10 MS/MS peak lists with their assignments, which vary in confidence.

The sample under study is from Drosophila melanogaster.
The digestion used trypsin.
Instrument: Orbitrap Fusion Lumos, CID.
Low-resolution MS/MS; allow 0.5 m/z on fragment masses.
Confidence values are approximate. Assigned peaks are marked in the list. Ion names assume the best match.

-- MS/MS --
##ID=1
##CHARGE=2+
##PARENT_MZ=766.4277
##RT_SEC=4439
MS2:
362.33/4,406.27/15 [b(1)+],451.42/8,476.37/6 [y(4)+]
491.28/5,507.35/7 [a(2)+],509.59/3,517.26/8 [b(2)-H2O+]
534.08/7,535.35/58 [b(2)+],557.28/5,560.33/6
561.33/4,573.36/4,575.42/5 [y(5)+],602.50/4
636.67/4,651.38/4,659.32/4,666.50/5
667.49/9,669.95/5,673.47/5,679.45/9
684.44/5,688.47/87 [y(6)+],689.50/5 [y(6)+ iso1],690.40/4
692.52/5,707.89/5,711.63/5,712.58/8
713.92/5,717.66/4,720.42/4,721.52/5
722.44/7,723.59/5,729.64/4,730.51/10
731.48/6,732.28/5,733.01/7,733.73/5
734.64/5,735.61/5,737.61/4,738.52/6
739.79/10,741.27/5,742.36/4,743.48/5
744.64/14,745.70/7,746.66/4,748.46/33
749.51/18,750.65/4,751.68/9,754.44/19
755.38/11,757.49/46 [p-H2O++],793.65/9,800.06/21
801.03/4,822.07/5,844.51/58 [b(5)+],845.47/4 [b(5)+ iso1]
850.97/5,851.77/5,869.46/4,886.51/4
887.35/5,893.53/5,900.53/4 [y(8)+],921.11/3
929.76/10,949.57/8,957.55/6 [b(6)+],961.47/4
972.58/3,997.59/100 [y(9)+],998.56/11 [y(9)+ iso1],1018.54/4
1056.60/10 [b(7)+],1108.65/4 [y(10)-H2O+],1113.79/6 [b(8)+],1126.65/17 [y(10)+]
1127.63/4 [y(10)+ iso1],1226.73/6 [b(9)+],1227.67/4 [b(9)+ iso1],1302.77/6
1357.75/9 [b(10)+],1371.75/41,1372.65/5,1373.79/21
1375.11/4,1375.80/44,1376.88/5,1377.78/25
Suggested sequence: [TMTpro]-TEPPDLVGIMR - 99%
Molecular formula: C61[13C]7H115N15[15N]2O20S
Calculated mass: 1530.8401 Da
Share of listed intensity explained: 44%
From protein: Protein still life, isoform SIF type 1 (sif, P91621)
Residues whose order the peaks leave open: P4-D5

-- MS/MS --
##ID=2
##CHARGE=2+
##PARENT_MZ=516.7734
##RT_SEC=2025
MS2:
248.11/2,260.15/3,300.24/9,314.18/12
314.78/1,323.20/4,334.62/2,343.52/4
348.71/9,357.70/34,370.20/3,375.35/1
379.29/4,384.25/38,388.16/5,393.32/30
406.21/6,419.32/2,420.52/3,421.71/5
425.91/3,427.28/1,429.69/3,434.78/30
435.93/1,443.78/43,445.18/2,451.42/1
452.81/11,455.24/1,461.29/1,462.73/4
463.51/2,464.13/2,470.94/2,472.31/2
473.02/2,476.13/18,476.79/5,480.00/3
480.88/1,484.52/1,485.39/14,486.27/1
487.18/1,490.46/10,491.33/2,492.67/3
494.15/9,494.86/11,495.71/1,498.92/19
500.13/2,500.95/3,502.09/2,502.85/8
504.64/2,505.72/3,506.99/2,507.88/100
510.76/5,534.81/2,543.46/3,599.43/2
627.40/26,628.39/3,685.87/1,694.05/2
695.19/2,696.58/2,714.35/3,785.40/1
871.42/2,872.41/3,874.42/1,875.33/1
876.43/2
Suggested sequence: unidentified

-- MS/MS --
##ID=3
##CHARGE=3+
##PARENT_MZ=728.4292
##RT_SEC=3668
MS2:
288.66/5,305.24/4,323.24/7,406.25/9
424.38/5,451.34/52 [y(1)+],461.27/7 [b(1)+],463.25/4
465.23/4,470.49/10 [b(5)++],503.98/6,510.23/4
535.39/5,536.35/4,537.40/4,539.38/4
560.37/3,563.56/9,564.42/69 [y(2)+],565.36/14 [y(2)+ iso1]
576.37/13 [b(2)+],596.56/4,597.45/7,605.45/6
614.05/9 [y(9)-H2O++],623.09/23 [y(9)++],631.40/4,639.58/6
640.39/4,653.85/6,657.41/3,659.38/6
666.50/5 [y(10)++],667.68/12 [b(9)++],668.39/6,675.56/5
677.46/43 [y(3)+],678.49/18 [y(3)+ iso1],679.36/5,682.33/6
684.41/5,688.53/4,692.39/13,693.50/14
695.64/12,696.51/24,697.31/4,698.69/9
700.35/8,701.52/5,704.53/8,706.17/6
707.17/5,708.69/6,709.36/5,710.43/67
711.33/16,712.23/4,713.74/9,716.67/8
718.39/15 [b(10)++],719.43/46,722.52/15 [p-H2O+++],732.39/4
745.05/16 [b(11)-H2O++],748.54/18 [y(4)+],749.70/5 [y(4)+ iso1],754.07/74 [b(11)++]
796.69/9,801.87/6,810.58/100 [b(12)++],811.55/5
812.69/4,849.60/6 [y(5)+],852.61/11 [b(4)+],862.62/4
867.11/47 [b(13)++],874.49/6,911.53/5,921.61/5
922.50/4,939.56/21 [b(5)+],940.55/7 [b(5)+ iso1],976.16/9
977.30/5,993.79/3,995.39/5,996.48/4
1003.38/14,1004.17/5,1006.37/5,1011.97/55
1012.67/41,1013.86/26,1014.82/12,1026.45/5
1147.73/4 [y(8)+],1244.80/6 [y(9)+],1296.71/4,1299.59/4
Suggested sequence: [TMTpro]-RDLYSPPSNTAILK[TMTpro] - 95%
Molecular formula: C86[13C]14H165N21[15N]4O28
Calculated mass: 2182.2607 Da
Share of listed intensity explained: 48%
From protein: Terribly reduced optic lobes, isoform BD (trol, A0ACD4DAU3)
Residues whose order the peaks leave open: L3-Y4, P7-N9

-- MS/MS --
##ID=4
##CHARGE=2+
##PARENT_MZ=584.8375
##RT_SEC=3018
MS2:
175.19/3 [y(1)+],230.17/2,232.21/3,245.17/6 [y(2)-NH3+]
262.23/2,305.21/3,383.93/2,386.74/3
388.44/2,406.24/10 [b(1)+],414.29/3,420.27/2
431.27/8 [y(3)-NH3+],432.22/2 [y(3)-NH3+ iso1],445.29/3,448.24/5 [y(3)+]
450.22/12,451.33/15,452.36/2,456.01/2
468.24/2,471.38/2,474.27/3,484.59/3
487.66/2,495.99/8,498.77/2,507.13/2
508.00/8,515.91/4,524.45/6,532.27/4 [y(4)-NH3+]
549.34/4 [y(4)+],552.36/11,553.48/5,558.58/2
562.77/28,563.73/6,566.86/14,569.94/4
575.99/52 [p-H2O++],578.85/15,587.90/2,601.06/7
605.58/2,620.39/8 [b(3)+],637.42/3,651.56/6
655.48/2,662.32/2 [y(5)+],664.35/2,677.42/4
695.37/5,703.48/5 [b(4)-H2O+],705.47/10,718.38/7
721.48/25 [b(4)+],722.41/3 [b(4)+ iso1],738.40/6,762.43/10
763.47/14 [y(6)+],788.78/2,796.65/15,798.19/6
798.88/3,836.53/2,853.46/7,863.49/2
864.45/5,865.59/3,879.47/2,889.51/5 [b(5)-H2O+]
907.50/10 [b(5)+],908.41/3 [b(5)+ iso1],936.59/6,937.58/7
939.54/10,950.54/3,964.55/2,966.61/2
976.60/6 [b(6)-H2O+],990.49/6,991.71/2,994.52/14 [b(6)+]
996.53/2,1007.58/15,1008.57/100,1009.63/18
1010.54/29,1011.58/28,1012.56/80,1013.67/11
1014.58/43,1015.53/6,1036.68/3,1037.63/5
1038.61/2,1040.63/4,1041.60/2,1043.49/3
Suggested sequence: [TMTpro]-TTLTWSR - 90%
Molecular formula: C46[13C]7H86N12[15N]2O15
Calculated mass: 1167.6573 Da
Share of listed intensity explained: 22%
From protein: receptor protein-tyrosine kinase (Alk, Q7KJ08)
Residues whose order the peaks leave open: none

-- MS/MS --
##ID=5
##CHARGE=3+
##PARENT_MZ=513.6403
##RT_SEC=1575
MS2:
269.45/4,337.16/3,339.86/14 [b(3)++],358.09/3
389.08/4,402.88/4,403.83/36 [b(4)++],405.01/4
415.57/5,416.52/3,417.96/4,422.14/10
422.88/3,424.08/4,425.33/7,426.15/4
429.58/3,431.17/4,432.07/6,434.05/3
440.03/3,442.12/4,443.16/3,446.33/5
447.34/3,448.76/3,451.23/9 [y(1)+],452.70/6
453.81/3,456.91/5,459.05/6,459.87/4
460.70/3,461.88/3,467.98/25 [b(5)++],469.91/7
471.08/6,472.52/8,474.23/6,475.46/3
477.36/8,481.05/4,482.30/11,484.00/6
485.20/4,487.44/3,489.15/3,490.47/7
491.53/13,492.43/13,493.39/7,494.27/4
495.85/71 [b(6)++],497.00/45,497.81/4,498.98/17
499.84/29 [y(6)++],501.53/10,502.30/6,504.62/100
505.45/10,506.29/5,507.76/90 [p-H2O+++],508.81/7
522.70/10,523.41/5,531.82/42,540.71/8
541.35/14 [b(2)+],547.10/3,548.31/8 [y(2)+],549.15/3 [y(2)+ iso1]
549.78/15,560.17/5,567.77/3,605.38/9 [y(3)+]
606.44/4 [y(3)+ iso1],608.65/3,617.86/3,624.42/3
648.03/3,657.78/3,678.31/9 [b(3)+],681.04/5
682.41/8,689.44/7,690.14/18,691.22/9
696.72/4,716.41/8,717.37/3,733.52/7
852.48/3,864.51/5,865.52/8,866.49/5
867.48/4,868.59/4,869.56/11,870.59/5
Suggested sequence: [TMTpro]-VHHQQGPK[TMTpro] - 90%
Molecular formula: C56[13C]14H113N17[15N]4O17
Calculated mass: 1537.8974 Da
Share of listed intensity explained: 32%
Residues whose order the peaks leave open: V1-H2

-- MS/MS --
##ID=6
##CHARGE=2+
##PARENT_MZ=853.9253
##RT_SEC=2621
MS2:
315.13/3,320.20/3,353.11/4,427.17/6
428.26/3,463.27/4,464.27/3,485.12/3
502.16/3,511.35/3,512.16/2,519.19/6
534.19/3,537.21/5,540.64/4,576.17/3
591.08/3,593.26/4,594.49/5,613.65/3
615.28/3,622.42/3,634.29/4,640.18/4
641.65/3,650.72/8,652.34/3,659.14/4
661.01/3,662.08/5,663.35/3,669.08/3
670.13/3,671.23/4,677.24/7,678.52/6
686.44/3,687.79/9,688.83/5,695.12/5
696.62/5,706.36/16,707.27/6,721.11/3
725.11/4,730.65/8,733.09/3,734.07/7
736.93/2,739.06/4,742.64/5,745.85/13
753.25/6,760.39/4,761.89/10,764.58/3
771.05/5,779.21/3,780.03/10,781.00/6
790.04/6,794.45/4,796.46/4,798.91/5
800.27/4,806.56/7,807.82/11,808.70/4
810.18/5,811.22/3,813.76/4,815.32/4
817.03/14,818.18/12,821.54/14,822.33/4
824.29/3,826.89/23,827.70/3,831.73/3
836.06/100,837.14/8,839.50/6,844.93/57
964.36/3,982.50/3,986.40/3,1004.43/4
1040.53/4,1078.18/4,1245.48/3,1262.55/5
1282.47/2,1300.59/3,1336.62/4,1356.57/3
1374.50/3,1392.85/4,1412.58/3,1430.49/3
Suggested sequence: no peptide assigned

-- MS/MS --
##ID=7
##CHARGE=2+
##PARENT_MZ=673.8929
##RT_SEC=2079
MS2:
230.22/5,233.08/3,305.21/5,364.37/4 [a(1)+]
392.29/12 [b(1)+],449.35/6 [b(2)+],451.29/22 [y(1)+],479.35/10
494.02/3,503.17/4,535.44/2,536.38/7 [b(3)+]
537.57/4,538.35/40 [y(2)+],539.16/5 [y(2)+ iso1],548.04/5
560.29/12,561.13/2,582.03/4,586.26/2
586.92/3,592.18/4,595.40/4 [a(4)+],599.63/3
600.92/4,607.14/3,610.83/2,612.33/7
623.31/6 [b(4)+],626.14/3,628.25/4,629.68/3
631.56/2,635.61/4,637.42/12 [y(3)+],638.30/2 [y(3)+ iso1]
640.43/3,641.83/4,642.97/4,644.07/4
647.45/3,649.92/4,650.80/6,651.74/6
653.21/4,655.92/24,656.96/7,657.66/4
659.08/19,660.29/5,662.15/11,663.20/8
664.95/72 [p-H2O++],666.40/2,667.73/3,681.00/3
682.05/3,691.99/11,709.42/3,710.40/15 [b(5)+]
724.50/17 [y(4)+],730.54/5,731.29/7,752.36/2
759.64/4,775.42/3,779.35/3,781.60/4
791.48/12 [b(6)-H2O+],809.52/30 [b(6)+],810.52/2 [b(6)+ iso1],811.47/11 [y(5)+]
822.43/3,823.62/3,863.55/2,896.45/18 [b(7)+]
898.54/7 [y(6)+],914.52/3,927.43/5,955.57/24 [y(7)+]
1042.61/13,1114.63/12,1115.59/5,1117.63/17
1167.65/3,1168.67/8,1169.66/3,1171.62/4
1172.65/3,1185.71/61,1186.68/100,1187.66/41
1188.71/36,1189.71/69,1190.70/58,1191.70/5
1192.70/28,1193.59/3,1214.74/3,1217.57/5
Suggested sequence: [TMTpro]-SGSSSVSK[TMTpro] - 95%
Molecular formula: C44[13C]14H101N11[15N]4O20
Calculated mass: 1345.7698 Da
Share of listed intensity explained: 30%
From protein: FI23980p1 (Gpkow, Q9VES0)
Residues whose order the peaks leave open: none

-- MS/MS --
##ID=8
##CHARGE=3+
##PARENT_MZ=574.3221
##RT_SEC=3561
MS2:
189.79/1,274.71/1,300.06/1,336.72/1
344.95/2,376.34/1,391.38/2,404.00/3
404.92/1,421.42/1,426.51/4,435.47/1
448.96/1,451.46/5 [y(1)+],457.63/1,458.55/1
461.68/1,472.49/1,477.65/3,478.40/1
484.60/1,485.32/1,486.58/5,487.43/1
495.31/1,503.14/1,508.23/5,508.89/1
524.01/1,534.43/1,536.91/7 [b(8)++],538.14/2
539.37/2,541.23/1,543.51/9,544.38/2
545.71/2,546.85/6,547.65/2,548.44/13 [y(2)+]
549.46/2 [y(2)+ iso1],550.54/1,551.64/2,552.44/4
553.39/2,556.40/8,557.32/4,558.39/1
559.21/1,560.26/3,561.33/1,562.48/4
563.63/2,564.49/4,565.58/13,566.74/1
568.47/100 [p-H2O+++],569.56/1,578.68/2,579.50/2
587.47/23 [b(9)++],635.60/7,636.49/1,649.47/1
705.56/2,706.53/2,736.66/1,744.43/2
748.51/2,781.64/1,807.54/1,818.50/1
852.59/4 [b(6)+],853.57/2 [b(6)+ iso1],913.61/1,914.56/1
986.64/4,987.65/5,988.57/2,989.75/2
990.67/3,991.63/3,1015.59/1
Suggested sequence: [TMTpro]-GNSFAAYGTPK[TMTpro] - 80%

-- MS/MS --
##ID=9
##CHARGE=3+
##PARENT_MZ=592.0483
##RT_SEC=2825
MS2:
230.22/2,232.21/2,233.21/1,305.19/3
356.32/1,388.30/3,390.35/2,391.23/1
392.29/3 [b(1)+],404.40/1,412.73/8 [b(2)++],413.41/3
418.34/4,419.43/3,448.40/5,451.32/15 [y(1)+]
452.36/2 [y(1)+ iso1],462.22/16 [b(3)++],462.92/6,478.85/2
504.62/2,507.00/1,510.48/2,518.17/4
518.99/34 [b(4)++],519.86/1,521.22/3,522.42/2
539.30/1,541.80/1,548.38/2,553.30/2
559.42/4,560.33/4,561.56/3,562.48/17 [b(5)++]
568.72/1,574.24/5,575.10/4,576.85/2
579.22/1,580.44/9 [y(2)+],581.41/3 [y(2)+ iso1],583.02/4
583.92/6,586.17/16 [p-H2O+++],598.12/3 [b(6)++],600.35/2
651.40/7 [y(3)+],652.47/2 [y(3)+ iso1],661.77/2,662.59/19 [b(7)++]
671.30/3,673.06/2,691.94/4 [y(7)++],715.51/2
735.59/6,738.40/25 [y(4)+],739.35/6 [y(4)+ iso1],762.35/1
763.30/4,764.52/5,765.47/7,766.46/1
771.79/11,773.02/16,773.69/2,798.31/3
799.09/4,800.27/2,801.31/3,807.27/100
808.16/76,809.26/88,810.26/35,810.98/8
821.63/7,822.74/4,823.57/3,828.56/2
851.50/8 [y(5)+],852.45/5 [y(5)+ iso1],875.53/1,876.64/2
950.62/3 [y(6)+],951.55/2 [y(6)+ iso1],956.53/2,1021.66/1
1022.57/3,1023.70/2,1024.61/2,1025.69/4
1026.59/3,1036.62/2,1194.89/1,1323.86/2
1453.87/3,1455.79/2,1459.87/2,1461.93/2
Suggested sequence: [TMTpro]-SK[TMTpro]VLSAEK[TMTpro] - 95%
Molecular formula: C61[13C]21H143N13[15N]6O22
Calculated mass: 1773.1182 Da
Share of listed intensity explained: 28%
Residues whose order the peaks leave open: none

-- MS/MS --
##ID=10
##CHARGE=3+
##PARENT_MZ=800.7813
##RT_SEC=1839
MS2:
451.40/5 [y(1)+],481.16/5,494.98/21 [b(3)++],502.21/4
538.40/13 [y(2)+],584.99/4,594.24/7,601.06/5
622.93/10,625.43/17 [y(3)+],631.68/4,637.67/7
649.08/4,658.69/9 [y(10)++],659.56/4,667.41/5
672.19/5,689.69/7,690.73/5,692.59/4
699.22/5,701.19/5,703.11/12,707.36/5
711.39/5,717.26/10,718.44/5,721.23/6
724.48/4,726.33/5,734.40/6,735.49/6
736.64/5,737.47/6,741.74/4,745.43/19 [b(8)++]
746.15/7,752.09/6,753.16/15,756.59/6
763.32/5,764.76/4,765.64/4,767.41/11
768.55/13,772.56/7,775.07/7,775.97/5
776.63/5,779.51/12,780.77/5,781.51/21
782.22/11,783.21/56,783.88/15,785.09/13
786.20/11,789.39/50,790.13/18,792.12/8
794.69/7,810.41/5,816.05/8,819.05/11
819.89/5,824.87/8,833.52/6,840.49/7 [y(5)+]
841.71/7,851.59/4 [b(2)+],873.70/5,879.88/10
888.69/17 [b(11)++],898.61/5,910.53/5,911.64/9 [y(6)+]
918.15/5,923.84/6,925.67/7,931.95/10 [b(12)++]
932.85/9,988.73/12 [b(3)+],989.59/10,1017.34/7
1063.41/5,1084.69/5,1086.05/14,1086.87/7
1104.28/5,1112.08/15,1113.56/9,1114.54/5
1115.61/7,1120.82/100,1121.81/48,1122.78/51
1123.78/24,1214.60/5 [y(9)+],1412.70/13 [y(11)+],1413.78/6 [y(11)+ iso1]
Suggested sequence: [TMTpro]-NK[TMTpro]HPTSSEASQSSK[TMTpro] - 98%
Molecular formula: C83[13C]21H173N23[15N]6O34
Calculated mass: 2399.3226 Da
Share of listed intensity explained: 15%
From protein: Something that sticks like glue, isoform A (snama, Q9XZ21)
Residues whose order the peaks leave open: N1-K2, S6-E8, S10-Q11